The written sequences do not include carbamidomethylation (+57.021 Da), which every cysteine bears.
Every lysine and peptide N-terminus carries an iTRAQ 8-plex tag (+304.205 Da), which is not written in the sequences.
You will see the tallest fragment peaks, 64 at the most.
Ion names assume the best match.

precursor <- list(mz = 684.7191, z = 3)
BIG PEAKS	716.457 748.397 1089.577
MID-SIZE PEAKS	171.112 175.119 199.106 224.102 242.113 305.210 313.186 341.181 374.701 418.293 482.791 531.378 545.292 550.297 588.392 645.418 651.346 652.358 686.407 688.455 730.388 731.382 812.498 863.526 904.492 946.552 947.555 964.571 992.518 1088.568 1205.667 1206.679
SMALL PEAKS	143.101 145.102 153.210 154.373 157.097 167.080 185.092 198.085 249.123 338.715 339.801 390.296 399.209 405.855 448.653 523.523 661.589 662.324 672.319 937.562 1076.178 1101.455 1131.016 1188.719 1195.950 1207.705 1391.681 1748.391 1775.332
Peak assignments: 175.119: y1, 550.297: y4, 651.346: y5, 748.397: y6, 374.701: y6(2+), 904.492: y8, 1088.568: y10, 418.293: b1, 531.378: b2, 588.392: b3, 645.418: b4, 716.457: b5, 863.526: b6, 964.571: b7, 1205.667: b10, 730.388: y6-H2O, 731.382: y6-NH3, 946.552: b7-H2O, 390.296: a1, 157.097: internal GV, 167.080: internal PS-H2O, 171.112: internal LG, 185.092: internal PS, 199.106: internal TP, 224.102: internal PSG-H2O, 242.113: internal PSG, 249.123: internal FT, 341.181: internal PSGV, 305.210: intact tag
Candidate: LLGGAFTPSGVPTYP[+15.9949]VR
Confidence in the match: favoured, 70%
Runners-up: none found

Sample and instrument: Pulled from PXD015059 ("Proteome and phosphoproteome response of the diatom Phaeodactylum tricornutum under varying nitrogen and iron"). Origin (species): Phaeodactylum tricornutum. Experimental condition: material: cells. Protein digestion was performed with trypsin. Mass spectrometer used: LTQ Orbitrap Velos.